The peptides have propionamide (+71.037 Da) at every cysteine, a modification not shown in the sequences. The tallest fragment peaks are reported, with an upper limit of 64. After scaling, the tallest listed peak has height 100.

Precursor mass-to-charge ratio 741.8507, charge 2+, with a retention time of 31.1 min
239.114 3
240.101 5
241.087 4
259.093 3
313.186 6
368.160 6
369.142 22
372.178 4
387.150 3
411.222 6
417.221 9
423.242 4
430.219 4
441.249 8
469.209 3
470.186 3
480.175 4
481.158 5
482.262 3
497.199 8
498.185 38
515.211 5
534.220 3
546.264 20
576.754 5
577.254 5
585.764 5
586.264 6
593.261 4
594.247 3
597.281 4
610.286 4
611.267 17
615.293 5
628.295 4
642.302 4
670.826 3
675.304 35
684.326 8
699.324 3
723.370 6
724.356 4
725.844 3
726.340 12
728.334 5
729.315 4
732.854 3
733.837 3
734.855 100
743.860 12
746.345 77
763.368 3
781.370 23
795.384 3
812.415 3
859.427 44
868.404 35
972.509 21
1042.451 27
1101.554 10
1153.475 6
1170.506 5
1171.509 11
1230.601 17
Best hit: AGALQCSPSDAYTK (very high, 99%)
Elemental formula: C62H99N17O23S
Mass error: +3.2 ppm
Backbone bonds with an ion: 9 of 13
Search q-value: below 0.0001
Source protein: Talin-1 (TLN1, Q9Y490)
Species: Homo sapiens
Neutral mass: 1481.687 Da
Residues the ladder does not order: A1-A3, Y12-K14
Fragment assignments: [(313.186, "b4"), (387.150, "int SPSD"), (411.222, "y3"), (423.242, "b5-H2O"), (441.249, "b5"), (482.262, "y4"), (534.220, "int PSDAY"), (576.754, "y10-H2O^2+"), (577.254, "y10-NH3^2+"), (585.764, "y10^2+"), (586.264, "y10^2+ isotope"), (597.281, "y5"), (615.293, "b6"), (642.302, "y11^2+"), (684.326, "y6"), (732.854, "precursor-H2O^2+"), (763.368, "y7-H2O"), (781.370, "y7"), (868.404, "y8"), (1042.451, "y9"), (1153.475, "y10-NH3"), (1170.506, "y10")]

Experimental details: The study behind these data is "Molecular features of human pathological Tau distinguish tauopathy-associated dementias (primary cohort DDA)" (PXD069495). Organism(s): Homo sapiens. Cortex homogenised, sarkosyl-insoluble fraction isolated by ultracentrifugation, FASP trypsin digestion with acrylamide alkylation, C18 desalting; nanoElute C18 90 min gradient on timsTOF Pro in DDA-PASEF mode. Sample conditions: material: cerebral cortex; clinical group: Alzheimer disease; extract: sarkosyl-insoluble fraction. The proteins underwent trypsin digestion. Tandem mass spectra were obtained on timsTOF Pro.